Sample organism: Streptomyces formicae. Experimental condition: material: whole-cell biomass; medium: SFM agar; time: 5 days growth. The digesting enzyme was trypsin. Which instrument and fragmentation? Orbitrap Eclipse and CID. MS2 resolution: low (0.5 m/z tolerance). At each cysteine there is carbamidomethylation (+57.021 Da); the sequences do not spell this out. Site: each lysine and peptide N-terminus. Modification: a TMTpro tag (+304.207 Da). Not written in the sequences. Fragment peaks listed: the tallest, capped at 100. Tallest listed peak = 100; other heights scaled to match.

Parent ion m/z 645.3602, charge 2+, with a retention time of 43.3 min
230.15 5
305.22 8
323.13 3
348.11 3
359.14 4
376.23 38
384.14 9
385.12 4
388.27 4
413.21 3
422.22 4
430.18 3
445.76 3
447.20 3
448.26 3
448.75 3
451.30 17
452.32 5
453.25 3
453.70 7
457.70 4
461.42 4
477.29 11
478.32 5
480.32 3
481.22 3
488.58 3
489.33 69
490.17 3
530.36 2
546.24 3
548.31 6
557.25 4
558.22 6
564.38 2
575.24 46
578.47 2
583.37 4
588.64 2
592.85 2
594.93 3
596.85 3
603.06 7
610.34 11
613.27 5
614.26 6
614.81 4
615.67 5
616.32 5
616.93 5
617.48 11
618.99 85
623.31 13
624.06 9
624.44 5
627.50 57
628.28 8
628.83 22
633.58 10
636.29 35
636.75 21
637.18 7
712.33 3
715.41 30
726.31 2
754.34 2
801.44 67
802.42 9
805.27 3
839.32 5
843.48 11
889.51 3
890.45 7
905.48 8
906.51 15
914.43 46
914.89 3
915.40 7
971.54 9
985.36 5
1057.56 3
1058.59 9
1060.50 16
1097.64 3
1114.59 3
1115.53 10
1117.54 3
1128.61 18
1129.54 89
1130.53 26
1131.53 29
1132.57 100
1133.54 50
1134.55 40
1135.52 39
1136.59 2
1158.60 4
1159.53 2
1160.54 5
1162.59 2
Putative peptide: ALPEQAGSGR
Reliability: 0.99
Molecular formula: C48[13C]7H93N15[15N]2O18
Calculated monoisotopic mass: 1288.7060 Da
Intensity explained: 30%
Bonds covered: 7 of 9
Protein match: Sec-independent protein translocase protein TatC (tatC, A0A291Q4B8)
Position in protein: 292-301
Organism: Streptomyces formicae
Labelled peaks: 447.20 y5; 575.24 y6 +Q; 801.44 y8 +PE; 914.43 y9 +L; 489.33 b2 +AL; 715.41 b4 +PE; 843.48 b5 +Q; 971.54 b7 +AG; 1058.59 b8 +S; 1115.53 b9 +G; 359.14 y4-NH3; 430.18 y5-NH3; 557.25 y6-H2O; 558.22 y6-NH3; 1097.64 b9-H2O; 461.42 a2; 376.23 b1 or y4; 636.29 precursor-H2O^2+; 490.17 b2 isotope; 802.42 y8 isotope